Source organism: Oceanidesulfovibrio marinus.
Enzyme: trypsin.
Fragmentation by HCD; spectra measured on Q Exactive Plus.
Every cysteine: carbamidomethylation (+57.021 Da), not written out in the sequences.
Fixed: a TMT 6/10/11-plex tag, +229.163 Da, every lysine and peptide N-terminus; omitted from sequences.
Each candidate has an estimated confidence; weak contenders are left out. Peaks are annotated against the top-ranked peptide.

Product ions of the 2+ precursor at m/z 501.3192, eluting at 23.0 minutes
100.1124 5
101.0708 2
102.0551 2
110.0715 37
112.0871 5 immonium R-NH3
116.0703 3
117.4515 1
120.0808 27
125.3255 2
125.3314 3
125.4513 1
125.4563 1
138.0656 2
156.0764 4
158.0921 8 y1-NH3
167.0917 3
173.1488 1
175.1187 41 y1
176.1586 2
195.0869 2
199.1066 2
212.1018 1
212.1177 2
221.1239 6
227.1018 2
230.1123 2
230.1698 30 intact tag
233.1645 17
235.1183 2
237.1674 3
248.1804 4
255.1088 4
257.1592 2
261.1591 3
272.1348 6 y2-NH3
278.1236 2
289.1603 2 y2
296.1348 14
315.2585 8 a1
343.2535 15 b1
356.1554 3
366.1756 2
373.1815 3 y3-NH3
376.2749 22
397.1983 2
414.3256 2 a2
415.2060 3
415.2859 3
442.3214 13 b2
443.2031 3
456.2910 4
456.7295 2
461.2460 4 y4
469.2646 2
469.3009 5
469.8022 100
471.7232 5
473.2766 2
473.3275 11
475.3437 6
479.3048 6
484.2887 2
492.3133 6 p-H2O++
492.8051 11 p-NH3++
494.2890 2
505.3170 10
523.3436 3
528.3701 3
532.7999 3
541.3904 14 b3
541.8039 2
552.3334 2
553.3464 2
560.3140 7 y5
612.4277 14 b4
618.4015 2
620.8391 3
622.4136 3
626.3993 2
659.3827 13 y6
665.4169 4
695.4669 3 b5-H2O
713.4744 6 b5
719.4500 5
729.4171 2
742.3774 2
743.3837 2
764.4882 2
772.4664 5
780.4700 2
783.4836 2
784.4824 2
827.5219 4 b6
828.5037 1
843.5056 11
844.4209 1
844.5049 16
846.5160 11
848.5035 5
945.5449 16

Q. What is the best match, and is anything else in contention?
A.
1) LVVATNR 99%

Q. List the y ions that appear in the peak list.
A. y1, y2, y4, y5 and y6.

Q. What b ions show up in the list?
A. b1, b2, b3, b4, b5 and b6.

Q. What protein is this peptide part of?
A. Sigma-54-dependent Fis family transcriptional regulator (DQK91_11415, A0A6P1ZJ91), residues 276 to 282.

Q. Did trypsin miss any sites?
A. No missed cleavages.